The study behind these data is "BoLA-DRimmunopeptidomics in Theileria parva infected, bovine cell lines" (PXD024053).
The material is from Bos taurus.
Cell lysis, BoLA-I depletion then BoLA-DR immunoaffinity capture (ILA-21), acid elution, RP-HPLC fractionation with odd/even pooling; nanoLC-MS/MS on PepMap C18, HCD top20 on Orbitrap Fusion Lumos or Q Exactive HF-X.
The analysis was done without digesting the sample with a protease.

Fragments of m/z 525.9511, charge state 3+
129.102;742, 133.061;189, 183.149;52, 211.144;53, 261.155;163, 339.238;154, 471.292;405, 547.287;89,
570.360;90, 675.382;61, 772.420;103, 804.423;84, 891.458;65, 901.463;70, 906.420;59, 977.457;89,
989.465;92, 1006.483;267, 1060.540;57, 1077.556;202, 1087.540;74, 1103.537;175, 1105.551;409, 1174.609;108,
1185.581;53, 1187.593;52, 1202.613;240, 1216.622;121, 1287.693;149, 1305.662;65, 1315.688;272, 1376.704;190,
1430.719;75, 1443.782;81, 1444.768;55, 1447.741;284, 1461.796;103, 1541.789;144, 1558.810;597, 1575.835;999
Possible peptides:
1) KAAFEKESDVPLKN (0.99)
Modifications: none | Elemental formula: C70H114N18O23 | Precursor error: +0.7 ppm | Bonds covered: 12 of 13 | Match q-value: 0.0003 | Species: Bos taurus | Order taken from the database: F4-E5
Annotation: {"y1": 133.061, "internal PL-CO": 183.149, "internal PL": 211.144, "y2": 261.155, "internal PLK": 339.238, "y4": 471.292, "b5": 547.287, "y5": 570.360, "b6": 675.382, "y7": 772.420, "b7": 804.423, "b8": 891.458, "y8": 901.463, "b9-NH3": 989.465, "b9": 1006.483, "a10": 1077.556, "b10-H2O": 1087.540, "b10": 1105.551, "a11": 1174.609, "b11-NH3": 1185.581, "b11": 1202.613, "a12": 1287.693, "y11": 1305.662, "b12": 1315.688, "y12": 1376.704, "y13-NH3": 1430.719, "b13": 1443.782, "y13": 1447.741, "prec": 1575.835}